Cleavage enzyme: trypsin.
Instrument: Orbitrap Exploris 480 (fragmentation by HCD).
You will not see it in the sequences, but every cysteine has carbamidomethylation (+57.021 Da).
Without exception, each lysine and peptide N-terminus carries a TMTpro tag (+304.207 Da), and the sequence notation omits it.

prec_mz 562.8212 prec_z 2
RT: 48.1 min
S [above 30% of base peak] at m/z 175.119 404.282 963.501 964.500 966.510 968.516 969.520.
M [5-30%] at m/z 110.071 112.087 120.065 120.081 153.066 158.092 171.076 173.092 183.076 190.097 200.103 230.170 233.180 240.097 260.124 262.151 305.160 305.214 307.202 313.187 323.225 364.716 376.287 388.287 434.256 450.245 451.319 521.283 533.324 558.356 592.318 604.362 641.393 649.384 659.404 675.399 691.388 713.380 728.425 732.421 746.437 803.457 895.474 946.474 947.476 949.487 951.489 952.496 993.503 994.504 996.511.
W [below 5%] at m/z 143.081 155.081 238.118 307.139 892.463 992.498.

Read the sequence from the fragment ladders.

Converting the precursor at m/z 562.8212 (2+) to neutral mass gives 1123.628 Da.

y ions, from the C-terminus, starting at water plus a proton (19.018):
y1 175.119: +156.101 = R
y? 450.245: +275.126 = a gap, perhaps F + Q
y? 521.283: +71.038 = A
y? 592.318: +71.035 = A
y? 691.388: +99.070 = V
Mass difference, last y ion to MH+: 433.25 = E with the terminal +304.21

b ions, from the N-terminus, starting at a proton (1.007):
b1 434.256: +433.249 = E with the terminal +304.21
b2 533.324: +99.068 = V
b3 604.362: +71.038 = A
b4 675.399: +71.037 = A
b5 732.421: +57.022 = G
b6 803.457: +71.036 = A
Mass difference, last b ion to MH+ minus H2O: 303.17 = a gap, perhaps F + R

The complement of y 175.119 lies 147.07 from b 803.457: F

The spectrum matches EVAAGAFR, whose calculated mass is 1123.631 Da.

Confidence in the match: near certain
What each peak is: y1 175.119, y4 450.245, y5 521.283, y6 592.318, y7 691.388, b1 434.256, b2 533.324, b3 604.362, b4 675.399, b5 732.421, b6 803.457, y1-NH3 158.092, y2-NH3 305.160, int(AAG) 200.103, immonium R-NH3 112.087, immonium F 120.081, tag ion 305.214